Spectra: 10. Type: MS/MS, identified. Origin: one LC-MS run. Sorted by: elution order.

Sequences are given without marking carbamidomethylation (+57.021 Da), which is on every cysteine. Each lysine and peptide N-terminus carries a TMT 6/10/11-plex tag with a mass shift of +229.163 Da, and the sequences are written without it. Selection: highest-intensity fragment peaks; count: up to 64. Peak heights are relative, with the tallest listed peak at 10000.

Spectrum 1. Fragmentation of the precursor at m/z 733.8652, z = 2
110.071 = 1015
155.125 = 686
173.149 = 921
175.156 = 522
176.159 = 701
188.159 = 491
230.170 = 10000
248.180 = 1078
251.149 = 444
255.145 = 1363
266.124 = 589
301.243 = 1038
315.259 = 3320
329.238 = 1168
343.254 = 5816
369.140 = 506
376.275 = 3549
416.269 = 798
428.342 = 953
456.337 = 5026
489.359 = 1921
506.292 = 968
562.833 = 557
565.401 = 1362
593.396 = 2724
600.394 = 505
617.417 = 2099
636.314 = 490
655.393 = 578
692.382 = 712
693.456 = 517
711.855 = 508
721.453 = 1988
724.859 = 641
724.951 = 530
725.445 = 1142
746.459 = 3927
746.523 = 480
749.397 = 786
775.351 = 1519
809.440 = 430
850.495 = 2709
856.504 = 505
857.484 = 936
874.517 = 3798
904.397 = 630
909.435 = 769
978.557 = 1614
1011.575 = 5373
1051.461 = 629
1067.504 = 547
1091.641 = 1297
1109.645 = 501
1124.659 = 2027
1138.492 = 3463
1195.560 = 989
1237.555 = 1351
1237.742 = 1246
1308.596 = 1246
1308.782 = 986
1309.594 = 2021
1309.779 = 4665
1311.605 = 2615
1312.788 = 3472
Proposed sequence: VSFEGCTGQPR (90%)
From protein: Cadherin-1 (CDH1, A0ABI7W4I5)
Species: Felis catus
Precursor neutral mass: 1465.716 Da
Peak assignments:
| m/z | ion |
|---|---|
| 230.170 | intact tag |
| 255.145 | y2-NH3 |
| 301.243 | a1 |
| 329.238 | b1 |
| 416.269 | b2 |
| 692.382 | b4 |
| 724.859 | prec-H2O 2+ |
| 749.397 | b5 |
| 775.351 | y7 |
| 904.397 | y8 |
| 909.435 | b6 |
| 1051.461 | y9 |
| 1067.504 | b8 |
| 1138.492 | y10 |
| 1195.560 | b9 |

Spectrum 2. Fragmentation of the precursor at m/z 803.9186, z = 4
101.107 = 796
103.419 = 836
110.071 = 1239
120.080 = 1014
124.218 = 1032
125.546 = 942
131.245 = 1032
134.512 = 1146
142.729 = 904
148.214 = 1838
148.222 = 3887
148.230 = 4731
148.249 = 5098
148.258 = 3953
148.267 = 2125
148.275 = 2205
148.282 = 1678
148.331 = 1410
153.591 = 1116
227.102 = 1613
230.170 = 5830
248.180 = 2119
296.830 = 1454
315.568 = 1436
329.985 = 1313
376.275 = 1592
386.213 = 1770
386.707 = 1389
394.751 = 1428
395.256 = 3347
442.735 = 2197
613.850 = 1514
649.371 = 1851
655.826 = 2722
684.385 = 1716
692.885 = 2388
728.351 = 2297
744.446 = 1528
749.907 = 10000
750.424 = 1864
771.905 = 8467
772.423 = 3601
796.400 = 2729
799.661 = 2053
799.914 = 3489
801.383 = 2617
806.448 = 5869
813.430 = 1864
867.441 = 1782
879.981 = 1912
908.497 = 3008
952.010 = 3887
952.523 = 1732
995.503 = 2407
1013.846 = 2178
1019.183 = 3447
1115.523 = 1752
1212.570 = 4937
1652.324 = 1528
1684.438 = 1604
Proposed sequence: AMKPPGGEASNLFGSPEEAAPSSRPNR (99%)
From protein: Jupiter microtubule associated homolog 2 (JPT2, A0ABI7WC84)
Species: Felis catus
Precursor neutral mass: 3211.645 Da
Peak assignments:
| m/z | ion |
|---|---|
| 120.080 | immonium F |
| 227.102 | int(PE) |
| 230.170 | intact tag |
| 386.213 | y3 |
| 395.256 | b3 2+ |
| 442.735 | y8 2+ |
| 613.850 | b8 2+ |
| 649.371 | b9 2+ |
| 655.826 | y12 2+ |
| 692.885 | b10 2+ |
| 749.907 | b11 2+ |
| 796.400 | y7-NH3 |
| 799.661 | prec-NH3 4+ |
| 799.914 | prec-NH3 4+ isotope |
| 801.383 | y15 2+ |
| 806.448 | b12 2+ |
| 813.430 | y7 |
| 867.441 | y8-NH3 |
| 879.981 | b13 2+ |
| 908.497 | b14 2+ |
| 952.010 | b15 2+ |
| 1115.523 | y22 2+ |
| 1212.570 | y24 2+ |

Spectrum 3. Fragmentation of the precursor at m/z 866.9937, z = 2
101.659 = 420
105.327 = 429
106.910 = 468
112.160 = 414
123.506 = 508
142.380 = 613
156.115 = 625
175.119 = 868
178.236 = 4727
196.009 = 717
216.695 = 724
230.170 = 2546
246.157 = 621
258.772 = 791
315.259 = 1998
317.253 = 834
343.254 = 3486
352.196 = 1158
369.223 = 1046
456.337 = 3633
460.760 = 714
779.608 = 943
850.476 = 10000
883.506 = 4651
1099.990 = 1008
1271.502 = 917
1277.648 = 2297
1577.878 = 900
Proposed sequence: ILPQSDPSPVTPPR (90%)
From protein: Tenascin XB (TNXB, A0ABI7YZP1)
Species: Felis catus
Precursor neutral mass: 1731.973 Da
Peak assignments:
| m/z | ion |
|---|---|
| 175.119 | y1 |
| 230.170 | intact tag |
| 315.259 | a1 |
| 343.254 | b1 |
| 352.196 | y3-NH3 |
| 369.223 | y3 |
| 456.337 | b2 |
| 850.476 | y8 |
| 883.506 | b6 |
| 1277.648 | y12 |

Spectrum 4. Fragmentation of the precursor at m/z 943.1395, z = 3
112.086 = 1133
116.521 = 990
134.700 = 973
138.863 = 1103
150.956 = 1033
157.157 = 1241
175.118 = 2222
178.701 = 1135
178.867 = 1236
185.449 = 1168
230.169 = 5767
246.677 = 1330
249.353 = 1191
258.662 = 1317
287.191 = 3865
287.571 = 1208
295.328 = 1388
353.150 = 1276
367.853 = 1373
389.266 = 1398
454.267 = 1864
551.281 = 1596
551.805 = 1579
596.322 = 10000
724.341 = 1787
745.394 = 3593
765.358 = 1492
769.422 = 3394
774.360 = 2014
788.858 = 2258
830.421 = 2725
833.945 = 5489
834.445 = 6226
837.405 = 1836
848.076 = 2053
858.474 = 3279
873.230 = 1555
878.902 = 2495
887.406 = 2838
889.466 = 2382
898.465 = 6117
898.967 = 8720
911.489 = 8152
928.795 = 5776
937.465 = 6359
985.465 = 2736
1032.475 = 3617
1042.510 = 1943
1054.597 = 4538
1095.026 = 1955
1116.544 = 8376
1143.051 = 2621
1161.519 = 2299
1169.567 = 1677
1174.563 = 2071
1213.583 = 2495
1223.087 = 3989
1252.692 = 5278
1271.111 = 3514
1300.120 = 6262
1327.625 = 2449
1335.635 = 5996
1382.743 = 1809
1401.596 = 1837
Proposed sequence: GPPDFSSDEEREPTPVLGSGAAVAGR (90%)
From protein: Thymopoietin (TMPO, A0ABI7Z603)
Species: Felis catus
Precursor neutral mass: 2826.397 Da
Peak assignments:
| m/z | ion |
|---|---|
| 112.086 | immonium R-NH3 |
| 175.118 | y1 |
| 230.169 | intact tag |
| 287.191 | b1 |
| 454.267 | int(PVLGS) |
| 596.322 | b4 |
| 745.394 | y9 |
| 769.422 | y16 2+ |
| 830.421 | b6 |
| 833.945 | y17 2+ |
| 834.445 | y17 2+ isotope |
| 858.474 | y10 |
| 887.406 | b14 2+ |
| 889.466 | y18-H2O 2+ |
| 898.465 | y18 2+ |
| 898.967 | y18 2+ isotope |
| 937.465 | prec-NH3 3+ |
| 985.465 | b16 2+ |
| 1032.475 | b8 |
| 1054.597 | y12 |
| 1116.544 | y22 2+ |
| 1161.519 | b9 |
| 1213.583 | b22 2+ |
| 1252.692 | y14 |
| 1271.111 | y25 2+ |

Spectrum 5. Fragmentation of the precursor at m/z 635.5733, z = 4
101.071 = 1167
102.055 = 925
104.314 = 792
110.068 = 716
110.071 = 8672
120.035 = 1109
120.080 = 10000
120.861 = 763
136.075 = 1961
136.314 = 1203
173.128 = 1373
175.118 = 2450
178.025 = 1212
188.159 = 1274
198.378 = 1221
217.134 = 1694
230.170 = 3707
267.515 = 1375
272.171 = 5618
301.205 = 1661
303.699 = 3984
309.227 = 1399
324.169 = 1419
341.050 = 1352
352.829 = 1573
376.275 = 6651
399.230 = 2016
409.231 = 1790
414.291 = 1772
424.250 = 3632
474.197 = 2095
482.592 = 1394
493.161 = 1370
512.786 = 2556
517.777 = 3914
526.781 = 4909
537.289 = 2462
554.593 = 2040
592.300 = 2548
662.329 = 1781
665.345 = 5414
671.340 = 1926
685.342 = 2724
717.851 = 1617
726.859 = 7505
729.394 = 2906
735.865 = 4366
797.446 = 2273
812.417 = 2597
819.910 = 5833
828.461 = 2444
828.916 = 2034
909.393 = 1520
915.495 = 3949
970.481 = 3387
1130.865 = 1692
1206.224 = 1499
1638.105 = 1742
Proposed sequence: AIEEGVSHMWTVSAFQQHPR (99%)
From protein: Glucosamine-6-phosphate isomerase (GNPDA1, A0ABI8AIC2)
Species: Felis catus
Precursor neutral mass: 2538.264 Da
Peak assignments:
| m/z | ion |
|---|---|
| 101.071 | immonium Q |
| 102.055 | immonium E |
| 110.071 | immonium H |
| 120.080 | immonium F |
| 175.118 | y1 |
| 230.170 | intact tag |
| 272.171 | y2 |
| 301.205 | b1 |
| 324.169 | y8 3+ |
| 409.231 | y3 |
| 414.291 | b2 |
| 517.777 | b8-H2O 2+ |
| 526.781 | b8 2+ |
| 537.289 | y4 |
| 592.300 | b9 2+ |
| 665.345 | y5 |
| 685.342 | b10 2+ |
| 726.859 | b11-H2O 2+ |
| 729.394 | b5 |
| 735.865 | b11 2+ |
| 812.417 | y6 |
| 819.910 | b13-H2O 2+ |
| 828.461 | b6 |
| 828.916 | b13 2+ |
| 915.495 | b7 |
| 970.481 | y8 |

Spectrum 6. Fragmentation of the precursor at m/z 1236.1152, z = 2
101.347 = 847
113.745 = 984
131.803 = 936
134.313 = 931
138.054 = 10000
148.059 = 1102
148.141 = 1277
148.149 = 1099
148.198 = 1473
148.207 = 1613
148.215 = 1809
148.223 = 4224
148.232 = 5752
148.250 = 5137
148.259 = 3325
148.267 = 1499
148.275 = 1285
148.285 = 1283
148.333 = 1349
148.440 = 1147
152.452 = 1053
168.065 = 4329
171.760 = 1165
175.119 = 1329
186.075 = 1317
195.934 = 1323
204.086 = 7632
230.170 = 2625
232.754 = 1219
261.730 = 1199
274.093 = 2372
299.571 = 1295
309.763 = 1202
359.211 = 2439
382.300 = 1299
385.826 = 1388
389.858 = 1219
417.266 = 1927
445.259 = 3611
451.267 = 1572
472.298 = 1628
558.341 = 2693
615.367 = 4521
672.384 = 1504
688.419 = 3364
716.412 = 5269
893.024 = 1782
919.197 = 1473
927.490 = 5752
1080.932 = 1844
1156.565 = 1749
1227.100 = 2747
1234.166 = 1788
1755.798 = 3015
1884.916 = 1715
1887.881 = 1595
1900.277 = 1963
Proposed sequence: GGTLGTPQTGSENDALYEYLR (90%)
From protein: C-type lectin domain family 3 member B (CLEC3B, A0ABI8ARZ4)
Species: Felis catus
Precursor neutral mass: 2470.216 Da
Peak assignments:
| m/z | ion |
|---|---|
| 175.119 | y1 |
| 230.170 | intact tag |
| 417.266 | a3 |
| 445.259 | b3 |
| 451.267 | y3 |
| 558.341 | b4 |
| 615.367 | b5 |
| 688.419 | a6 |
| 716.412 | b6 |
| 927.490 | y7 |
| 1156.565 | y9 |
| 1227.100 | prec-H2O 2+ |
| 1755.798 | y15 |

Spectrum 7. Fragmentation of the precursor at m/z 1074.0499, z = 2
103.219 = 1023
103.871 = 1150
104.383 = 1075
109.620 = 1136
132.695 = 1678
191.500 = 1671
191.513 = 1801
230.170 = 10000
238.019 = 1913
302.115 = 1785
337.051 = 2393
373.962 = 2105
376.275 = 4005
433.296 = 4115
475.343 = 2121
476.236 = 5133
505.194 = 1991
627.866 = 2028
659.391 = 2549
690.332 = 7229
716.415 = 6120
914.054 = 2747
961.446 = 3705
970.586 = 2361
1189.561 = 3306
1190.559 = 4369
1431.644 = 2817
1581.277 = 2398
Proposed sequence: MDVDVGDIDIEGPEGK (99%)
From protein: AHNAK nucleoprotein (AHNAK, A0ABI8ARF9)
Species: Felis catus
Precursor neutral mass: 2146.085 Da
Peak assignments:
| m/z | ion |
|---|---|
| 230.170 | intact tag |
| 376.275 | y1 |
| 433.296 | y2 |
| 476.236 | b2 |
| 659.391 | y4 |
| 690.332 | b4 |
| 716.415 | y5 |
| 961.446 | b7 |
| 1189.561 | b9 |
| 1190.559 | b9 isotope |

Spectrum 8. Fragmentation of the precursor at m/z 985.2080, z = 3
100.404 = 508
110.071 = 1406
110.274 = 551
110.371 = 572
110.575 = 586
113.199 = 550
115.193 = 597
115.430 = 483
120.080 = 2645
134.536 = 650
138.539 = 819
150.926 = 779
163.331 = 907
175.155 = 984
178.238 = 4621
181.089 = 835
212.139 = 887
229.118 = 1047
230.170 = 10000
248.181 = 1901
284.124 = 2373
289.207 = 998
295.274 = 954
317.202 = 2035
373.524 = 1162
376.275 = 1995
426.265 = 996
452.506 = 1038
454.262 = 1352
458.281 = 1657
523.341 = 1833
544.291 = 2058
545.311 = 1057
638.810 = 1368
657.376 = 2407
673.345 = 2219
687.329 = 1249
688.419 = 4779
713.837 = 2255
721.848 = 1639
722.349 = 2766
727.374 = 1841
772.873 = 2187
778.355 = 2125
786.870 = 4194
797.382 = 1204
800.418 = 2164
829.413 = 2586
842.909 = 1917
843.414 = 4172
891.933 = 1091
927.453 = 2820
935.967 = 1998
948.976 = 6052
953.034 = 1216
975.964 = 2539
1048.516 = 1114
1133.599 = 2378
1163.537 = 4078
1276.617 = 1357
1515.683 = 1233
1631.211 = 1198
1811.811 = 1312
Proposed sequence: AQDIFEDDIFATEAIKPSQK (90%)
From protein: FAM21/CAPZIP domain-containing protein (LOC101096765, A0ABI7WTT3)
Species: Felis catus
Precursor neutral mass: 2952.602 Da
Peak assignments:
| m/z | ion |
|---|---|
| 120.080 | immonium F |
| 230.170 | intact tag |
| 376.275 | y1 |
| 523.341 | y5 2+ |
| 544.291 | b3 |
| 657.376 | b4 |
| 688.419 | y4 |
| 1048.516 | b7 |
| 1133.599 | b16 2+ |
| 1163.537 | b8 |
| 1276.617 | b9 |

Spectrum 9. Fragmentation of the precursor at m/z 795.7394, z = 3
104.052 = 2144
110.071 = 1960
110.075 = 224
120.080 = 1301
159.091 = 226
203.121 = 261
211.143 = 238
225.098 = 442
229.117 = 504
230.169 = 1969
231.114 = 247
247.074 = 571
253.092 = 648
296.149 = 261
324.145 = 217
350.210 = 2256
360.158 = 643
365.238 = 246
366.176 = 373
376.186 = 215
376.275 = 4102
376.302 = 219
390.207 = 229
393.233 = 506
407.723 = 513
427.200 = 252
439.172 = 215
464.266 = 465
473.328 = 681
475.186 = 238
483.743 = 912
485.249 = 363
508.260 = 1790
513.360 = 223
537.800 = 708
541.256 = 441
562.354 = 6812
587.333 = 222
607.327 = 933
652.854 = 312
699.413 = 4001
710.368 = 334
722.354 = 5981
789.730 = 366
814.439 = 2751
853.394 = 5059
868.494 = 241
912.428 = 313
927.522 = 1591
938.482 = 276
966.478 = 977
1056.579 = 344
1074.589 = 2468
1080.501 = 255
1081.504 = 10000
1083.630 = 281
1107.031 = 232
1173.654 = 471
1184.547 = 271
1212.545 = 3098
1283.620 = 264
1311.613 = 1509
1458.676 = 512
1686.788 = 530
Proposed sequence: YDVDMLDMVFLDHWK (99%)
From protein: catechol O-methyltransferase (COMT, A0ABI7ZGY3)
Species: Felis catus
Precursor neutral mass: 2384.196 Da
Peak assignments:
| m/z | ion |
|---|---|
| 104.052 | immonium M |
| 110.071 | immonium H |
| 120.080 | immonium F |
| 159.091 | immonium W |
| 203.121 | int(MV-CO) |
| 225.098 | int(DH-CO) |
| 229.117 | int(LD) |
| 230.169 | intact tag |
| 231.114 | int(MV) |
| 247.074 | int(DM) |
| 253.092 | int(DH) |
| 296.149 | int(HW-CO) |
| 324.145 | int(HW) |
| 350.210 | y3 2+ |
| 360.158 | int(DML) |
| 365.238 | a1 |
| 366.176 | int(LDH) |
| 376.186 | int(FLD) |
| 376.275 | y1 |
| 393.233 | b1 |
| 407.723 | y4 2+ |
| 439.172 | int(DHW) |
| 464.266 | y5 2+ |
| 475.186 | int(DMLD) |
| 508.260 | b2 |
| 537.800 | y6 2+ |
| 562.354 | y2 |
| 587.333 | y7 2+ |
| 607.327 | b3 |
| 652.854 | y8 2+ |
| 699.413 | y3 |
| 710.368 | y9 2+ |
| 722.354 | b4 |
| 789.730 | prec-H2O 3+ |
| 814.439 | y4 |
| 853.394 | b5 |
| 912.428 | b13 2+ |
| 927.522 | y5 |
| 938.482 | a6 |
| 966.478 | b6 |
| 1056.579 | y6-H2O |
| 1074.589 | y6 |
| 1081.504 | b7 |
| 1173.654 | y7 |
| 1184.547 | a8 |
| 1212.545 | b8 |
| 1283.620 | a9 |
| 1311.613 | b9 |
| 1458.676 | b10 |
| 1686.788 | b12 |

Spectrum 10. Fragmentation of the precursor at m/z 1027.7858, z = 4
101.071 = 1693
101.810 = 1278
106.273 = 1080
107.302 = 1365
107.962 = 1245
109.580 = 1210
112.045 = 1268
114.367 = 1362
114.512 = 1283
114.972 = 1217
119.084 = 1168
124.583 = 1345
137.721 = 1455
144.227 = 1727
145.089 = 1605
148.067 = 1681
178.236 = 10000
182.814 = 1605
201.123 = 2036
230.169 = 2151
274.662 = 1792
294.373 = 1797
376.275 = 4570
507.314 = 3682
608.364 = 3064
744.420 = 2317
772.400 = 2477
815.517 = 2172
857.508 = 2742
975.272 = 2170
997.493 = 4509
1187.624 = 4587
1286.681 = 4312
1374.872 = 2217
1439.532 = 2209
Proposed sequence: WVQTLSDQVQEEVLNTQVTQELTVLMEETMK (90%)
From protein: Apolipoprotein E (NOP53, A0ABI7Y791)
Species: Felis catus
Precursor neutral mass: 4107.114 Da
Peak assignments:
| m/z | ion |
|---|---|
| 101.071 | immonium Q |
| 230.169 | intact tag |
| 376.275 | y1 |
| 507.314 | y2 |
| 608.364 | y3 |
| 744.420 | b4 |
| 857.508 | b5 |
| 997.493 | y6 |
| 1187.624 | b8 |
| 1286.681 | b9 |

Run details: The sample originates from Felis catus. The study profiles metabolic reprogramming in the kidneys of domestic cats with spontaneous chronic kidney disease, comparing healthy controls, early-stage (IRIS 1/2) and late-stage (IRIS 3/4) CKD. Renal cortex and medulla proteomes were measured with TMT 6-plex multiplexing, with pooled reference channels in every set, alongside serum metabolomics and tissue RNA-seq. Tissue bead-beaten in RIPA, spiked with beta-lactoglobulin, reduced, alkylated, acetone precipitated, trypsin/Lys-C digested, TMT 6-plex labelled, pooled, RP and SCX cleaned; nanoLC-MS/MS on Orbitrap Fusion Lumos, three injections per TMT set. Sample conditions: material: kidney cortex. Protease: trypsin. Spectra were acquired on Orbitrap Fusion Lumos.